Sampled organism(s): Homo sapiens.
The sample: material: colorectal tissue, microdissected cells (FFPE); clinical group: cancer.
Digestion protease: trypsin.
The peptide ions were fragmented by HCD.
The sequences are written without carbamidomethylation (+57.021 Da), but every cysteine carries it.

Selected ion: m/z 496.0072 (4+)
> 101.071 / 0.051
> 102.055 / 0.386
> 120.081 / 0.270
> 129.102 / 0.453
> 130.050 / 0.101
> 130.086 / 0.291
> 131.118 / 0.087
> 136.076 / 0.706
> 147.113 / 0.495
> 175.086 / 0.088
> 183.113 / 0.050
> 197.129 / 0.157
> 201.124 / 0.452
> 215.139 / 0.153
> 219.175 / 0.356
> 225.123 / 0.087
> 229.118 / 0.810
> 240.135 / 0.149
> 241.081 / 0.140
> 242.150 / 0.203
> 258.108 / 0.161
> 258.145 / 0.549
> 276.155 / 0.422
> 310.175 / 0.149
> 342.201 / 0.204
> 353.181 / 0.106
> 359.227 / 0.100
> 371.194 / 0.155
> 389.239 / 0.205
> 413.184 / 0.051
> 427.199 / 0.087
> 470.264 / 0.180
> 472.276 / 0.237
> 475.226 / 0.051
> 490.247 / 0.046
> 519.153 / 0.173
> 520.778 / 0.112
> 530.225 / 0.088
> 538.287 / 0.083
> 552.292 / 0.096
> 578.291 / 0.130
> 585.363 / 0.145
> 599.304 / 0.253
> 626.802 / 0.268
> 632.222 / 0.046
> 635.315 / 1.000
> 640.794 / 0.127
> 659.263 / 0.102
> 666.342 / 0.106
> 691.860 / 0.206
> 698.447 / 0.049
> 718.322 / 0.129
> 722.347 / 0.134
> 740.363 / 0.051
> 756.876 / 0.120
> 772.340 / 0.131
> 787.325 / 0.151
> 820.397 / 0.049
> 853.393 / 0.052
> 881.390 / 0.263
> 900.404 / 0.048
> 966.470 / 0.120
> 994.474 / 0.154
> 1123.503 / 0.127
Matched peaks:
147.113 → y1+
276.155 → y2+
389.239 → y3+
666.342 → y5+
520.778 → y8++
578.291 → y9++
635.315 → y10++
691.860 → y11++
820.397 → y13++
229.118 → b2+
342.201 → b3+
470.264 → b4+
599.304 → b5+
129.102 → y1-H2O+
130.086 → y1-NH3+
258.145 → y2-H2O+
626.802 → y10-NH3++
201.124 → a2+
242.150 → internal LQ
258.108 → internal QE
353.181 → internal ELQ-H2O
371.194 → internal ELQ
101.071 → Q immonium
102.055 → E immonium
120.081 → F immonium
136.076 → Y immonium
Peptide matches:
- VELQELNDRFANYIEK | 0.99
PTMs: none
Formula: C88H137N23O29
Theoretical neutral mass: 1979.9953 Da
Protein: Desmin (DES, P17661)
Precursor neutral mass: 1980.000 Da